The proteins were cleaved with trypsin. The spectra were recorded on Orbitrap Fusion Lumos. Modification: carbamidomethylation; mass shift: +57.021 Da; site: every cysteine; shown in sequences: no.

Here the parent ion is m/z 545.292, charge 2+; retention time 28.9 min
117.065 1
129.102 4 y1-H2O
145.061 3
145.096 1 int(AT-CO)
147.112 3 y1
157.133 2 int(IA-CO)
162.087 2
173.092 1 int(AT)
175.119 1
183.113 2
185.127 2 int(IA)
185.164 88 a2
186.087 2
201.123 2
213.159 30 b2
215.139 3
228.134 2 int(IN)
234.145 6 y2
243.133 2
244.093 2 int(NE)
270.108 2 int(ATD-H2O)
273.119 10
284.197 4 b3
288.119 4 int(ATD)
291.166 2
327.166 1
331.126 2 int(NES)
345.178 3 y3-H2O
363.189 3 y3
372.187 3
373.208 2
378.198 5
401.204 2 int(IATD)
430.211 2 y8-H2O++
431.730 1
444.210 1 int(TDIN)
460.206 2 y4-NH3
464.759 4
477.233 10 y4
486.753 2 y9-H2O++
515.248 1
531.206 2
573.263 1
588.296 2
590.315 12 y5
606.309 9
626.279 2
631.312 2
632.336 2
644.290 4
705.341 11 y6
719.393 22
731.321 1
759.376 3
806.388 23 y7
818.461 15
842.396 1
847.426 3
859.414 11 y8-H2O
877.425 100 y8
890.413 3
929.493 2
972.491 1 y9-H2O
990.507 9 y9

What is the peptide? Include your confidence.
VIATDINESK (confidence 0.99)
Probable co-eluting peptide: SGQVLEVSGSK, charge 2, m/z 545.79; its peaks: b2 at 145.061; b3 at 273.119; y3 at 291.166; b4 at 372.187; y4 at 378.198; y6 at 606.309; y7 at 719.393; y8 at 818.461